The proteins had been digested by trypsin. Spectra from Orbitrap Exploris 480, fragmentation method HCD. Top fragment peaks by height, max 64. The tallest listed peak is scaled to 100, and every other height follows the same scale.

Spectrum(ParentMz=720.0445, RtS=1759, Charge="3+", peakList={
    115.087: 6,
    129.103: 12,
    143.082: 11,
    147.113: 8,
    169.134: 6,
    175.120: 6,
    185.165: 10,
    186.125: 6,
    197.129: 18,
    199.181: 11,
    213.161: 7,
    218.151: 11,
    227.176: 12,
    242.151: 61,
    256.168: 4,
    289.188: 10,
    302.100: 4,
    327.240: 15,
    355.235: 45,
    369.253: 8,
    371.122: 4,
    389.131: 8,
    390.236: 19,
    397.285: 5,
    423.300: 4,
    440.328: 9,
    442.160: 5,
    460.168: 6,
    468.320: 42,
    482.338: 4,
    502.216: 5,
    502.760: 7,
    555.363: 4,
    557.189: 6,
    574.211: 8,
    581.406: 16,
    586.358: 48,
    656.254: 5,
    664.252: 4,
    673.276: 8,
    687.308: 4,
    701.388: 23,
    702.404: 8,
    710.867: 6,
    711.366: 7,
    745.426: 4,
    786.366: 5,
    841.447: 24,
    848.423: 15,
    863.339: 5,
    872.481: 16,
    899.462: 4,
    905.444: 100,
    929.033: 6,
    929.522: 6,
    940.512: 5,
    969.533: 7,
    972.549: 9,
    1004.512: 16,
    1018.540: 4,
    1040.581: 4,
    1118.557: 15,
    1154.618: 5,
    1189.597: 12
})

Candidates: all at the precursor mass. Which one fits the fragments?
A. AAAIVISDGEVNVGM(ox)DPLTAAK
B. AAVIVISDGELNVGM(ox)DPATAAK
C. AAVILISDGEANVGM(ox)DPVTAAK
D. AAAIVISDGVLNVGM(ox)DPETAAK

C, sequence AAVILISDGEANVGM(ox)DPVTAAK. Matched b and y ions by option: 6 for A, 7 for B, 19 for C and 5 for D.

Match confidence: 99%
Marked peaks:
115.09	a(2)
129.10	y(1)-H2O
143.08	b(2)
147.11	y(1)
169.13	int(PV-CO)
185.17	int(VI-CO)
197.13	int(PV)
199.18	int(IL-CO)
213.16	int(VI)
218.15	y(2)
227.18	int(IL)
242.15	b(3)
289.19	y(3)
302.10	int(DGE)
327.24	a(4)
355.24	b(4)
389.13	int(SDGE)
390.24	y(4)
397.29	int(AVIL)
440.33	a(5)
468.32	b(5)
502.76	y(10)^2+
581.41	b(6)
586.36	y(6)
701.39	y(7)
841.45	y(9)-CH4SO
848.42	y(8)
905.44	y(9)
940.51	y(10)-CH4SO
969.53	b(10)
1004.51	y(10)
1118.56	y(11)
1154.62	b(12)
1189.60	y(12)